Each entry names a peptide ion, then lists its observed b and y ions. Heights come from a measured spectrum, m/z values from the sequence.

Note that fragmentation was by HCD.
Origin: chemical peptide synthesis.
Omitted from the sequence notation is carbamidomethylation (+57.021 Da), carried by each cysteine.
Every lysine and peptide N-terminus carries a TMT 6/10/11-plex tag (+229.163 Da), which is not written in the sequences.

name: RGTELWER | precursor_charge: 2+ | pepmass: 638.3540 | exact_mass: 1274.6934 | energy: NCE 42
m/e	abundance	ion
175.119	100	y1
304.162	6	y2
337.195	21	b4++
386.271	8	b1
393.737	8	b5++
486.777	7	b6++
490.241	4	y3
551.298	9	b7++
603.325	15	y4
673.383	20	b4
786.467	10	b5
890.437	15	y7
972.546	4	b6
END

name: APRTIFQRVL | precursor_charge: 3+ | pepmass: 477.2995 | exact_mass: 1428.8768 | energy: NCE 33
m/e	abundance	ion
132.102	30	y1
231.170	18	y2
277.684	100	b3++
301.207	53	b1
328.208	19	b4++
331.703	16	y5++
384.750	47	b5++
387.271	14	y3
398.260	2	b2
458.284	93	b6++
515.330	46	y4
522.314	44	b7++
565.346	25	y9++
600.364	2	b8++
662.398	82	y5
775.482	21	y6
876.530	25	y7
END

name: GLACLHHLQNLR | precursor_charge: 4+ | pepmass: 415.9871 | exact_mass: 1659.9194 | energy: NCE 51
m/e	abundance	ion
175.119	42	y1
287.192	100	b1
288.203	14	y2
400.276	54	b2
402.246	6	y3
471.313	25	b3
530.305	7	y4
631.344	19	b4
643.389	12	y5
744.428	3	b5
780.448	6	y6
END

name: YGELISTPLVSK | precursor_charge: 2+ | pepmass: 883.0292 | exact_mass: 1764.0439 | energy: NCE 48
m/e	abundance	ion
376.276	20	y1
393.234	24	b1
450.255	22	b2
463.308	25	y2
562.376	11	y3
579.298	100	b3
675.460	3	y4
692.382	38	b4
772.513	12	y5
805.466	16	b5
892.498	8	b6
993.545	2	b7
END

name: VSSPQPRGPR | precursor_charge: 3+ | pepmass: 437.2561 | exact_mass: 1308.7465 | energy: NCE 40
m/e	abundance	ion
175.119	79	y1
272.172	8	y2
291.677	12	y5++
329.193	23	y3
329.239	22	b1
404.233	8	y7++
416.271	34	b2
485.294	29	y4
491.265	21	y9++
503.303	100	b3
582.347	7	y5
728.414	6	b5
807.458	6	y7
END